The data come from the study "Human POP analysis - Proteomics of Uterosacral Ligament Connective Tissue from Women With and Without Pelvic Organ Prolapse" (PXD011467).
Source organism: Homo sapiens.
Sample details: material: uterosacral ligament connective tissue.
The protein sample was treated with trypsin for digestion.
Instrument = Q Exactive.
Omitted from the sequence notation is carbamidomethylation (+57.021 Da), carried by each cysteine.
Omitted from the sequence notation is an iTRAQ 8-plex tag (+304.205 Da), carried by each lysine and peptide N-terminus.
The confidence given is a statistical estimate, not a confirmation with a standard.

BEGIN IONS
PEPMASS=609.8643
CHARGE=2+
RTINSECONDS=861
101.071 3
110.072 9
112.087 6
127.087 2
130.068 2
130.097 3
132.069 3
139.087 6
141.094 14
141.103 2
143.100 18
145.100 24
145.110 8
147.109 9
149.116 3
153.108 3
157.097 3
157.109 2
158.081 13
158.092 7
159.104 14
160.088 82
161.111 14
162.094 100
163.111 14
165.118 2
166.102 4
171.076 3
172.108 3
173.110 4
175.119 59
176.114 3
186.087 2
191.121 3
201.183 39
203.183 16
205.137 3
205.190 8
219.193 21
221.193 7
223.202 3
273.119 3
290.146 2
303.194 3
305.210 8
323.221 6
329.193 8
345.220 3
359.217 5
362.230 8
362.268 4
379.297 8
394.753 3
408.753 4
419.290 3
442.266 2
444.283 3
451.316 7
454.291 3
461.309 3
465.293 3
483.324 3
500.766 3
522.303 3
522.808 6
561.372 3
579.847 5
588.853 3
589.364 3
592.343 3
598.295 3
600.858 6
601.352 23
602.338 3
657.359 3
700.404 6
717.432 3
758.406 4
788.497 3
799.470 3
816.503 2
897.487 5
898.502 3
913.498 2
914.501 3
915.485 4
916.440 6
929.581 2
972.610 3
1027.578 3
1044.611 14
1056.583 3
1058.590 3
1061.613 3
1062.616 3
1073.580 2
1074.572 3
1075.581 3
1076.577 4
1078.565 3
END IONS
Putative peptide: RQQVLDR - 0.98
Precursor mass error: -0.6 ppm
Share of listed intensity explained: 23%
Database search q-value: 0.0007
Protein: Spectrin alpha chain, non-erythrocytic 1 (SPTAN1, Q13813)
Species: Homo sapiens
Measured neutral mass: 1217.714 Da
Identified fragments: imm. Q 101.071; imm. R-17 112.087; y1-18 157.109; y1-17 158.092; y1 175.119; y2-17 273.119; y2 290.146; tag ion 305.210; b4(2+) 408.753; b1 461.309; b5(2+) 465.293; b6(2+) 522.808; a2 561.372; b2 589.364; parent-18(2+) 600.858; parent-17(2+) 601.352; b3-17 700.404; b3 717.432; y6 758.406; b4-17 799.470; b4 816.503; b5 929.581; b6-17 1027.578; b6 1044.611